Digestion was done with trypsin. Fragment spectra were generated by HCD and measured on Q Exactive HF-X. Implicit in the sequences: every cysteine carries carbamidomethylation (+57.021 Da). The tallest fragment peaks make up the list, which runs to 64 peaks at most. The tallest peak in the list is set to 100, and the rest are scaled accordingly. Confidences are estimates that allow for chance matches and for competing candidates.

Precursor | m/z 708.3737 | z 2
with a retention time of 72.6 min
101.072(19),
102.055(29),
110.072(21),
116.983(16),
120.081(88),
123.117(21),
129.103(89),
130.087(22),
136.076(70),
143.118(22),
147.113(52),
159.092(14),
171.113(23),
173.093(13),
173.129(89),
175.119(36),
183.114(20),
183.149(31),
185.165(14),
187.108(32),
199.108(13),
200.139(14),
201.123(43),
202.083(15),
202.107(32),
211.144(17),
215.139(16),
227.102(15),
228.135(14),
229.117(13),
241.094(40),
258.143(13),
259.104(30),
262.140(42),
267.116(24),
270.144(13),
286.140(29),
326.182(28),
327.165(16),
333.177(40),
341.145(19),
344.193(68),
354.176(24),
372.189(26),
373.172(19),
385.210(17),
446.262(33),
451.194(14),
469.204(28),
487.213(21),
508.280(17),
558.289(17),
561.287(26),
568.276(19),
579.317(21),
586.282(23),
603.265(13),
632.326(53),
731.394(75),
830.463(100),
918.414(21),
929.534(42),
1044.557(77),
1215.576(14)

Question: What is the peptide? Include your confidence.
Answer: GGSGLDVVVADIADK
How sure: 0.99

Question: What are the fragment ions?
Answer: 830.463 (y(8)) | 129.103 (y(1)-H2O) | 1044.557 (y(10)) | 731.394 (y(7)) | 344.193 (a(5)) | 632.326 (y(6)) | 147.113 (y(1)) | 201.123 (int. LD-CO) | 929.534 (y(9)) | 262.140 (y(2)) | 333.177 (y(3)) | 241.094 (b(4)-H2O) | 446.262 (y(4)) | 259.104 (b(4)) | 286.140 (int. GLD) | 469.204 (b(6)-H2O) | 372.189 (b(5)) | 561.287 (y(5)) | 354.176 (b(5)-H2O) | 171.113 (int. GL) | 586.282 (b(7)) | 130.087 (y(1)-NH3) | 143.118 (int. GL-CO) | 487.213 (b(6)) | 373.172 (int. SGLD) | 568.276 (b(7)-H2O) | 385.210 (int. GLDV) | 558.289 (a(7)) | 202.083 (b(3)) | 258.143 (int. SGL) | 229.117 (int. LD)

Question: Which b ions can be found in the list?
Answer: b3, b4, b5, b6 and b7.